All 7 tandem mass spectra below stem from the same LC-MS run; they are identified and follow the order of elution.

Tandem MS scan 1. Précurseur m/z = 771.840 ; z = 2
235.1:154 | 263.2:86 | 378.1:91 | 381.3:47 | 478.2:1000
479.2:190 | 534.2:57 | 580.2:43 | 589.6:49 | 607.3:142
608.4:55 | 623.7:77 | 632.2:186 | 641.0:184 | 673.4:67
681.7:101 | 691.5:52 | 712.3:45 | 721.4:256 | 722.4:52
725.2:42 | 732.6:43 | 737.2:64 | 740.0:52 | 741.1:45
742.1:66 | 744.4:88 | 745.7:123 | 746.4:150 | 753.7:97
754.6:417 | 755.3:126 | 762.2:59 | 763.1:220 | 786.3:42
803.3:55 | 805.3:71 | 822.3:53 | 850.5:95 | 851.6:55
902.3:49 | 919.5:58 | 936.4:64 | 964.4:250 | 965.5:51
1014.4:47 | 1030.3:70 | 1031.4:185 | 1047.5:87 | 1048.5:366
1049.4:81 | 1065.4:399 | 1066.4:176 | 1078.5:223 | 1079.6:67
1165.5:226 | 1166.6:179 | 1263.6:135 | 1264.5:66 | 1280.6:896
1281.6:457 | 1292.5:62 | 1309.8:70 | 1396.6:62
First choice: YVDSNNENEPFSK (prob. 0.99)
Modified residues: none
Calculated monoisotopic mass: 1541.6634 Da
Protein's organism: Clostridioides difficile
Marked peaks: y4 = 478.2, y11 = 1280.6, y11 iso1 = 1281.6, b9 = 1065.4, b9-17 = 1048.5, y6 = 721.4, y8 = 964.4, y10 = 1165.5, y9 = 1078.5, prec-18^2+ = 763.1, y4 iso1 = 479.2, y11^2+ = 641.0, y10 iso1 = 1166.6, b9 iso1 = 1066.4, a2 = 235.1, y5 = 607.3, y11-17 = 1263.6, y7 = 850.5, b3 = 378.1, b9-18 = 1047.5, b2 = 263.2, b9-17 iso1 = 1049.4, b7-17 = 805.3, y9 iso1 = 1079.6, y11-17 iso1 = 1264.5, b8 = 936.4, b12 = 1396.6, b11-17 = 1292.5, b8-17 = 919.5, y7 iso1 = 851.6, y5 iso1 = 608.4, b7 = 822.3, y6 iso1 = 722.4, y8 iso1 = 965.5, y3 = 381.3

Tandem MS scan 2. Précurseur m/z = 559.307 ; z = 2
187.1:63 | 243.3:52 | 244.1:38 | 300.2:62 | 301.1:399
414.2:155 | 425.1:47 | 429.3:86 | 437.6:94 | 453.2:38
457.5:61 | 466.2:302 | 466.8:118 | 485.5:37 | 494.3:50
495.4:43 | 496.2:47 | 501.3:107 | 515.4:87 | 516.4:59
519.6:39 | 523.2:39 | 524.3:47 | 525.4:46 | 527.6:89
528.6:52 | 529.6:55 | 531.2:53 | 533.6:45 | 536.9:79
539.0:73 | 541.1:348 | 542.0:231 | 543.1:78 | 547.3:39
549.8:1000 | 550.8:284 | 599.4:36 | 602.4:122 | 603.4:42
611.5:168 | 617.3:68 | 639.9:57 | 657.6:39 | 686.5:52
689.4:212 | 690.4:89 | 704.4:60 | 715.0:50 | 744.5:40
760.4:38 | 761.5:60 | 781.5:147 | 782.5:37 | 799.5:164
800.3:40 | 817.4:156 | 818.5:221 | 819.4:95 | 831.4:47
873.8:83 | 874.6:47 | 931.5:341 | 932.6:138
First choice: SVLESTSLPGK (prob. 0.99)
Modified residues: none
Calculated monoisotopic mass: 1116.6027 Da
Marked peaks: prec-18^2+ = 549.8, y3 = 301.1, y9 = 931.5, y9^2+ = 466.2, y8 = 818.5, y7 = 689.4, b8-18 = 799.5, b8 = 817.4, y4 = 414.2, y9 iso1 = 932.6, y6 = 602.4, y5 = 501.3, y8 iso1 = 819.4, y7 iso1 = 690.4, b4 = 429.3, b6 = 617.3, b3 = 300.2, b7 = 704.4, y6 iso1 = 603.4, b6-18 = 599.4

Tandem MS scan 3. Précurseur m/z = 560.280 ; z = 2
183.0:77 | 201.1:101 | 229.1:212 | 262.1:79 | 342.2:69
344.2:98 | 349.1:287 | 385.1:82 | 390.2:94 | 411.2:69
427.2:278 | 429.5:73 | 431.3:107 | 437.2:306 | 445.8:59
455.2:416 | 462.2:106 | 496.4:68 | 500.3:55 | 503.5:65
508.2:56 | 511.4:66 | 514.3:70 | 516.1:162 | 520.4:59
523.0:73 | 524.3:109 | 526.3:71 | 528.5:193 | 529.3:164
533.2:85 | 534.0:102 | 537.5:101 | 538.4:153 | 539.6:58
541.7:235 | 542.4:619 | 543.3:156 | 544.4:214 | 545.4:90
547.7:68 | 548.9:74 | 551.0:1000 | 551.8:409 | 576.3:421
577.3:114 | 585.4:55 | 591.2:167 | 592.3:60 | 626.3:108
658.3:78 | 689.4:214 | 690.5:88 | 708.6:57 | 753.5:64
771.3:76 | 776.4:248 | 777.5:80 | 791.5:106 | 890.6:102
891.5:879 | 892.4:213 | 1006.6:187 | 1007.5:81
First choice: LDDSLNISDK (prob. 0.99)
Modified residues: none
Calculated monoisotopic mass: 1118.5455 Da
Marked peaks: prec-18^2+ = 551.0, y8 = 891.5, y5 = 576.3, y8-18^2+ = 437.2, y3 = 349.1, y7 = 776.4, y6 = 689.4, b5 = 544.4, y8 iso1 = 892.4, b2 = 229.1, y9 = 1006.6, y5 iso1 = 577.3, b4 = 431.3, y4 = 462.2, a2 = 201.1, b3 = 344.2, b5 iso1 = 545.4, y6 iso1 = 690.5, y9 iso1 = 1007.5, y7 iso1 = 777.5, y2 = 262.1, b6 = 658.3, b7 = 771.3, b5-18 = 526.3, b7-18 = 753.5

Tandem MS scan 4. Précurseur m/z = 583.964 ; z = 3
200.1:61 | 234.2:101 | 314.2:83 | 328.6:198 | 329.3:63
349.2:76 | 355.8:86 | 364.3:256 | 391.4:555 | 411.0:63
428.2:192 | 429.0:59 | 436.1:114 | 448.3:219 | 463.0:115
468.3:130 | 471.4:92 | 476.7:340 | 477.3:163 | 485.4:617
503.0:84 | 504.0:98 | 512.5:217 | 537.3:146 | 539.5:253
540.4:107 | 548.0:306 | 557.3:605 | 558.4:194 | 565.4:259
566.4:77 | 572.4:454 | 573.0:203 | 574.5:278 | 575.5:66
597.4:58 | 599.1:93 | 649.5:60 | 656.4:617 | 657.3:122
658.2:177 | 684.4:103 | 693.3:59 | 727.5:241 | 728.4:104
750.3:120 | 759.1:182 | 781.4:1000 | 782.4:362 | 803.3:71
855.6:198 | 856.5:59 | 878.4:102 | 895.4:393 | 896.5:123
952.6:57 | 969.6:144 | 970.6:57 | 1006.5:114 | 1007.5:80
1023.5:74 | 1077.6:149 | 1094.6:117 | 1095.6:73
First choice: KNSNIVAQNPFTSDSK (prob. 0.99)
Modified residues: none
Calculated monoisotopic mass: 1748.8693 Da
Marked peaks: y7 = 781.4, b6 = 656.4, b9^2+ = 485.4, b5 = 557.3, y7^2+ = 391.4, y8 = 895.4, y7 iso1 = 782.4, y10^2+ = 548.0, b7^2+ = 364.3, b7 = 727.5, y8^2+ = 448.3, y9^2+ = 512.5, b8 = 855.6, b5 iso1 = 558.4, b8^2+ = 428.2, b14^2+ = 759.1, b12^2+ = 658.2, y5 = 537.3, b9 = 969.6, y8 iso1 = 896.5, b6 iso1 = 657.3, y10 = 1094.6, y4 = 436.1, b7 iso1 = 728.4, y6 = 684.4, y8-17 = 878.4, y2 = 234.2, y3 = 349.2, y9 = 1023.5, y10 iso1 = 1095.6, b8 iso1 = 856.5, y11^2+ = 597.4, b9 iso1 = 970.6, b9-17 = 952.6

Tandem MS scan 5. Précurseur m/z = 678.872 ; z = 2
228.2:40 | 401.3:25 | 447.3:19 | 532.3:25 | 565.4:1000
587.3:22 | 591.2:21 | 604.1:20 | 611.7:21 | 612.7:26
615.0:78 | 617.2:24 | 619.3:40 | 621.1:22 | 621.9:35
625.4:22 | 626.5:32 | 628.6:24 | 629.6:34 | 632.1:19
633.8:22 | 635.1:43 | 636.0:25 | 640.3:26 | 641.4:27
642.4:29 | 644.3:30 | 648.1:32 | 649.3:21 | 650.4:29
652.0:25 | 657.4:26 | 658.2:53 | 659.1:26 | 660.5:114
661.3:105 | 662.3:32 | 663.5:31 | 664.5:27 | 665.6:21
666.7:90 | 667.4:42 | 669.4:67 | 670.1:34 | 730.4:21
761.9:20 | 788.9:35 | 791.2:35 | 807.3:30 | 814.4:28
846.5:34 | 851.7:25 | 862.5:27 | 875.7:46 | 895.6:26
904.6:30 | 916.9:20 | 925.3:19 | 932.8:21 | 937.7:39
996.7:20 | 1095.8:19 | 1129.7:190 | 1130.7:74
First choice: NIPGLASISEDIK (prob. 0.90)
Modified residues: none
Calculated monoisotopic mass: 1355.7296 Da
Marked peaks: y11^2+ = 565.4, y11 = 1129.7, y11 iso1 = 1130.7, b2 = 228.2, y8 = 862.5

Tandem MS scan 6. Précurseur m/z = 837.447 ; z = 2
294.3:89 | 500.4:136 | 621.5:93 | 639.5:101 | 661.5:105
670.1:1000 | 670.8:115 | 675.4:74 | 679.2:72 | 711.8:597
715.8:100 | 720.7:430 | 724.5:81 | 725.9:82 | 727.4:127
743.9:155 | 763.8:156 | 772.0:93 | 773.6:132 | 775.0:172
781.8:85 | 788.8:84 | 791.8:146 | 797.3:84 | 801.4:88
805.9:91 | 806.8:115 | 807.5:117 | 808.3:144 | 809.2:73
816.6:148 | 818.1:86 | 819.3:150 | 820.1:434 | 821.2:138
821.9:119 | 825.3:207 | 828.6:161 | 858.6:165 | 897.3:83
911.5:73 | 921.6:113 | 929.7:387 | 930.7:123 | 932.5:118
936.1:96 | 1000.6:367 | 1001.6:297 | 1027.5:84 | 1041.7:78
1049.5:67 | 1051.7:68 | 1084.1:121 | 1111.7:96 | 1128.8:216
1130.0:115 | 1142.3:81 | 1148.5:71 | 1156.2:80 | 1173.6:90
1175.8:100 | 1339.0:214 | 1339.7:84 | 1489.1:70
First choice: FSTPLQAADNELLVR (prob. 0.99)
Modified residues: none
Calculated monoisotopic mass: 1672.8784 Da
Protein's organism: Clostridioides difficile
Marked peaks: y12^2+ = 670.1, y13-18^2+ = 711.8, y13^2+ = 720.7, y8 = 929.7, y9 = 1000.6, y9 iso1 = 1001.6, y10 = 1128.8, y12 = 1339.0, y7 = 858.6, prec-18^2+ = 828.6, b8 = 816.6, y4 = 500.4, y8 iso1 = 930.7, y10 iso1 = 1130.0, y10-17 = 1111.7, y11^2+ = 621.5, y8-18 = 911.5

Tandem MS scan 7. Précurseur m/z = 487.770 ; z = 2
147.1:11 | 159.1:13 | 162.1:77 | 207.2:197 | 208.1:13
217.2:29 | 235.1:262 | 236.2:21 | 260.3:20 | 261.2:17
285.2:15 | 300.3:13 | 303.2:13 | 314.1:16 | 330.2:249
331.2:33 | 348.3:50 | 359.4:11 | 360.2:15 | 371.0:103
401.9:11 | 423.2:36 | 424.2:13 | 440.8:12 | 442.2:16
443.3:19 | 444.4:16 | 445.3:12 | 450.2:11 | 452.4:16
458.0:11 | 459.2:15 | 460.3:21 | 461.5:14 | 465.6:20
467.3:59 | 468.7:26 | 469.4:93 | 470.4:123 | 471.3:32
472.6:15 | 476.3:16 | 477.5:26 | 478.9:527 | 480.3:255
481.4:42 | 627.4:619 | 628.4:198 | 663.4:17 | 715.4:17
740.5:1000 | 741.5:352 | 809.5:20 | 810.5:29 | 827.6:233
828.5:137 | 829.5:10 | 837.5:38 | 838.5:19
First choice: FSLFGYLK (prob. 0.99)
Modified residues: none
Calculated monoisotopic mass: 973.5273 Da
Protein's organism: Clostridioides difficile
Marked peaks: y6 = 740.5, y5 = 627.4, prec-18^2+ = 478.9, y6 iso1 = 741.5, b2 = 235.1, y4 = 480.3, b3-18 = 330.2, y7 = 827.6, y5 iso1 = 628.4, a2 = 207.2, b7 = 828.5, y6^2+ = 371.0, a4 = 467.3, b3 = 348.3, y4 iso1 = 481.4, y3 = 423.2, b2-18 = 217.2, y2 = 260.3, y3 iso1 = 424.2, b7 iso1 = 829.5

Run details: The sample comes from Clostridioides difficile 050-P50-2011. Recorded for this sample: material: cells (cytoplasmic proteome); genotype: wild type; treatment: high iron; dose: 15 µM iron; time: exponential growth phase; medium: Clostridium difficile minimal medium (CDMM). enzyme=trypsin. The instrument was LTQ Orbitrap Elite, and the fragmentation method was CID. Fragment masses are of low resolution, good to about 0.5 m/z.